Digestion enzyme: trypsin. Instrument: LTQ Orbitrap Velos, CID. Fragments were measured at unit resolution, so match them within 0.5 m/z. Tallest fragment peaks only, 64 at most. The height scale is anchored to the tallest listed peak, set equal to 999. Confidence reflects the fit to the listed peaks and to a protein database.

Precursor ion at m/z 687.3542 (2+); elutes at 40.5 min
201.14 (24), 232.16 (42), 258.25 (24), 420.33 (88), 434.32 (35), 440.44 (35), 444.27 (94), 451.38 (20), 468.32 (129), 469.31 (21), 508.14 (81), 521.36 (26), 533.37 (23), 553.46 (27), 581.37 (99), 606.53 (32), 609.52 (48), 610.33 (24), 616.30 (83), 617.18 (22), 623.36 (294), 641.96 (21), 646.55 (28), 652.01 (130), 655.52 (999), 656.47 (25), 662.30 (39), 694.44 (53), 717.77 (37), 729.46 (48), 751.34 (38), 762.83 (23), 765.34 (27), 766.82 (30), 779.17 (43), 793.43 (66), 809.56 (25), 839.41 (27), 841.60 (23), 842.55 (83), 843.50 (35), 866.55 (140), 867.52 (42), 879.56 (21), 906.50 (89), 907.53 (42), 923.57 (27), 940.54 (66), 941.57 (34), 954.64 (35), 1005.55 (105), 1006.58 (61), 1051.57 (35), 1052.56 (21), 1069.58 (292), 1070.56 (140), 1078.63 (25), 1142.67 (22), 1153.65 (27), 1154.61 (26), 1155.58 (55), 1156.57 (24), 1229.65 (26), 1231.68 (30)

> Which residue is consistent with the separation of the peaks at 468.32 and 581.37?
The match is leucine or isoleucine (L/I): gap 113.05, residue mass 113.08.

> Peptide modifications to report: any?
Affirmative: an iTRAQ 8-plex tag on the N-terminus and oxidation on M6.

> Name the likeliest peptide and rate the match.
(+304.21)-YLLGDM(+15.99)EGR
Confidence in the match: near certain, 99%
Alternatives: none in contention

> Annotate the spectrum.
232.16 is y2 | 508.14 is y4 | 623.36 is y5 | 793.43 is y7 | 906.50 is y8 | 468.32 is b1 | 581.37 is b2 | 694.44 is b3 | 866.55 is b5 | 1142.67 is b7 | 662.30 is y6-H2O | 440.44 is a1 | 553.46 is a2 | 469.31 is b1 isotope | 867.52 is b5 isotope | 907.53 is y8 isotope

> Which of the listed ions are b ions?
b1, b2, b3, b5 and b7.

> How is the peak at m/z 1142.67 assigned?
At m/z 1142.67 the ion is b7, which denotes the first 7 residues (YLLGDME), charge 1+.